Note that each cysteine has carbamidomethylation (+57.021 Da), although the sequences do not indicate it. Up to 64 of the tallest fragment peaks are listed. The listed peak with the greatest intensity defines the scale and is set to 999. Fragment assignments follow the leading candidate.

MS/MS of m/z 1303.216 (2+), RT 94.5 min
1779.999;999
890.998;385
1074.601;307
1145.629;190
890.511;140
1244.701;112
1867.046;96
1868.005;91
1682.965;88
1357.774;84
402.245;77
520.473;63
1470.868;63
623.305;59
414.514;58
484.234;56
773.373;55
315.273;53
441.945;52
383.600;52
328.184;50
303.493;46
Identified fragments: y3 +INR at 402.25; y9 at 1074.60; y10 +A at 1145.63; y11 +V at 1244.70; y12 +I at 1357.77; y13 +L at 1470.87; y15 +PD at 1682.97; y16 +P at 1780.00; y16^2+ at 890.51; y17 +S at 1867.05; b3 +VID at 328.18
Likeliest peptide: VIDSNPLSPPDLIVAPFLLSDINR - fairly confident
From protein: SEA domain-containing protein (PTTT1_LOCUS18493, A0A8J9SKB2)
Residues: 294-317

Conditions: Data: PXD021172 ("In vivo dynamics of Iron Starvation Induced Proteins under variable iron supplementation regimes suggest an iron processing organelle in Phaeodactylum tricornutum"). This sample is of Phaeodactylum tricornutum origin. Digestion enzyme: trypsin. The mass spectrometer used for acquisition was Q Exactive Plus.